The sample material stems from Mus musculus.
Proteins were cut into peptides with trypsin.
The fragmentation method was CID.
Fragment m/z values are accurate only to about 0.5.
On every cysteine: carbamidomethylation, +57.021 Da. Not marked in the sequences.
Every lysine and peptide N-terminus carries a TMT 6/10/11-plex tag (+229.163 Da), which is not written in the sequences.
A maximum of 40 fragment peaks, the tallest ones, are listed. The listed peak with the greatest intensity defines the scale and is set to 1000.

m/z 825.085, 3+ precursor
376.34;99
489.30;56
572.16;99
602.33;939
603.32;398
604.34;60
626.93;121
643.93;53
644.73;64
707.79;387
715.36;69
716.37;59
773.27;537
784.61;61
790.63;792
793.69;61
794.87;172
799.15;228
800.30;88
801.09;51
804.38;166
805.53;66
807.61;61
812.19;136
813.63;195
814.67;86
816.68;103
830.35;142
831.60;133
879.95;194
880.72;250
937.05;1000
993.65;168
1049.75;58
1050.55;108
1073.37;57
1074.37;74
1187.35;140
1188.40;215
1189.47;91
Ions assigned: 602.33 (y3), 773.27 (b11^2+), 603.32 (y3 iso1), 707.79 (b10^2+), 830.35 (y5), 1187.35 (b8), 376.34 (y1), 715.36 (y4), 1073.37 (b7), 643.93 (y9^2+)
Call: EVEEEVENPEMVDLPEK, confident
Modifications: only the fixed ones; Molecular formula: C101[13C]8H175N21[15N]2O39S; Calculated mass: 2472.2347 Da; Share of listed intensity explained: 36%; Backbone bonds with an ion: 8 of 16; Taxon: Mus musculus; Observed mass: 2472.233 Da